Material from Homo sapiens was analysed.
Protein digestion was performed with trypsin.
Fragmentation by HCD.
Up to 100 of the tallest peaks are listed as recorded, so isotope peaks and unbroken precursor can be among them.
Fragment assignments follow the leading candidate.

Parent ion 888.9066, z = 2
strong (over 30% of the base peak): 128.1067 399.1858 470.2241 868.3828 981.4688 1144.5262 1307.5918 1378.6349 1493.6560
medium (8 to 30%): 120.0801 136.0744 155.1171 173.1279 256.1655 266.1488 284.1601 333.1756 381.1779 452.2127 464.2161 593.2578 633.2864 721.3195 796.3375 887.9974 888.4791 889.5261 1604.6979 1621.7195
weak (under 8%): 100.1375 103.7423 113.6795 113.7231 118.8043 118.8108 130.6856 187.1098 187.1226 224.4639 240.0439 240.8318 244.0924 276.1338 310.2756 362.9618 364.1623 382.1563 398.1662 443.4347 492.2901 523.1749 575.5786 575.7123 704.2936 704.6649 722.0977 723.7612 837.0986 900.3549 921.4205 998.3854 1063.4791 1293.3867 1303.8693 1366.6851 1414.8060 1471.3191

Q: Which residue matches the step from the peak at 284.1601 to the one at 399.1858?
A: The spacing comes out at 115.0257. That corresponds to aspartate (D), residue mass 115.0269.

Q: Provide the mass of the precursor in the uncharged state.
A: Computed: 1775.799 Da. Method: (m/z − 1.00728) × 2.

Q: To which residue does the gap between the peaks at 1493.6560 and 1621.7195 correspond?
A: The observed gap, 128.0635, agrees with the residue mass of glutamine (Q), 128.0586.

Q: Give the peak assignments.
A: 120.0801 (immonium F), 128.1067 (a1), 136.0744 (immonium Y), 244.0924 (QD internal), 256.1655 (a2), 266.1488 (b2-H2O), 276.1338 (FQ internal), 284.1601 (b2), 333.1756 (y3), 381.1779 (b3-H2O), 382.1563 (b3-NH3), 399.1858 (b3), 452.2127 (b4-H2O), 464.2161 (y4), 470.2241 (b4), 593.2578 (y5), 633.2864 (b5), 704.2936 (y6-NH3), 721.3195 (y6), 868.3828 (y7), 981.4688 (y8), 1144.5262 (y9), 1307.5918 (y10), 1378.6349 (y11), 1493.6560 (y12), 1604.6979 (y13-NH3), 1621.7195 (y13)

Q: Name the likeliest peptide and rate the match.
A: [+42.0106]-LQDAYYIFQEMADK, firm, 99%

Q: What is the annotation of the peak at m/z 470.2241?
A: The m/z 470.2241 peak is b4, meaning the first 4 residues (LQDA), charge 1+.

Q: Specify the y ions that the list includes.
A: y3, y4, y5, y6, y7, y8, y9, y10, y11, y12 and y13.

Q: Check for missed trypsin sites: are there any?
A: No site was missed.